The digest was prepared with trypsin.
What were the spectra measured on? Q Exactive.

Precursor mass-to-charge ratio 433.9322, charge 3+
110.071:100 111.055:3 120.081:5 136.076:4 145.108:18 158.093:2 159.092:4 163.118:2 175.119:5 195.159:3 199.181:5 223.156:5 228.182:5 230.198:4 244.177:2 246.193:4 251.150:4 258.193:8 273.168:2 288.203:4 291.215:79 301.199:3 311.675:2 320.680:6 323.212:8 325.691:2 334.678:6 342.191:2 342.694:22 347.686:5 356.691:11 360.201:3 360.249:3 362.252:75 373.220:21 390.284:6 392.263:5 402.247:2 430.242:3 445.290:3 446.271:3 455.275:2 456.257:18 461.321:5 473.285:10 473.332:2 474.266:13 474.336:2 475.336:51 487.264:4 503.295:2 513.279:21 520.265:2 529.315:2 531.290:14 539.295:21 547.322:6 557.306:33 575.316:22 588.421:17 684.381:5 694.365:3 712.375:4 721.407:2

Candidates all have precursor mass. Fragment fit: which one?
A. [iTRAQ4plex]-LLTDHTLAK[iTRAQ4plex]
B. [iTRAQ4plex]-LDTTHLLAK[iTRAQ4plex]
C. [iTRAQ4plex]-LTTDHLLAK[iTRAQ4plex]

Best fit: B
In terms of matched b and y ions, the counts are 4 for A, 10 for B and 8 for C.

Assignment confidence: 99%
Identified fragments:
291.215: y1
362.252: y2
475.336: y3
588.421: y4
258.193: b1
373.220: b2
474.266: b3
575.316: b4
712.375: b5
356.691: b5 2+
456.257: b3-H2O
557.306: b4-H2O
694.365: b5-H2O
347.686: b5-H2O 2+
230.198: a1
446.271: a3
547.322: a4
684.381: a5
223.156: internal HL-CO
251.150: internal HL
110.071: imm H
145.108: intact tag